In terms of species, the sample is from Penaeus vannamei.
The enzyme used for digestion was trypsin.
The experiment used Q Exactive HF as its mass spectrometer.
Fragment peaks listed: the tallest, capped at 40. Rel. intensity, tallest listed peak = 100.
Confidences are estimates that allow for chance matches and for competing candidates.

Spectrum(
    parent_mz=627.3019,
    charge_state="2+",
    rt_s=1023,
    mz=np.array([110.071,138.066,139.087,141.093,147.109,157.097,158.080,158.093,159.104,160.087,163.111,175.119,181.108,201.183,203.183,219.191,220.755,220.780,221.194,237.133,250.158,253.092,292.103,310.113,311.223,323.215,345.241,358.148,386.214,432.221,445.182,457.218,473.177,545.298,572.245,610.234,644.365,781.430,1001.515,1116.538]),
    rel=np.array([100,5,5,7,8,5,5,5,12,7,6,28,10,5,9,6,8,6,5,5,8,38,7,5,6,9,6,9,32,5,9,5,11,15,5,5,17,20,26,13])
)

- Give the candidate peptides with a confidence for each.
  HDGYHVIQER
Assignment confidence: 0.99
Other contenders: nothing close

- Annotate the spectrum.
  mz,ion
110.071,imm(H)
158.093,y1-NH3
175.119,y1
237.133,int(HV)
253.092,b2
292.103,b3-H2O
310.113,b3
358.148,int(GYH)
432.221,y3
445.182,a4
457.218,int(GYHV)
473.177,b4
545.298,y4
610.234,b5
644.365,y5
781.430,y6
1001.515,y8
1116.538,y9

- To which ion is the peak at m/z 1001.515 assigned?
  At m/z 1001.515 the ion is y8, which denotes the last 8 residues (GYHVIQER), charge 1+.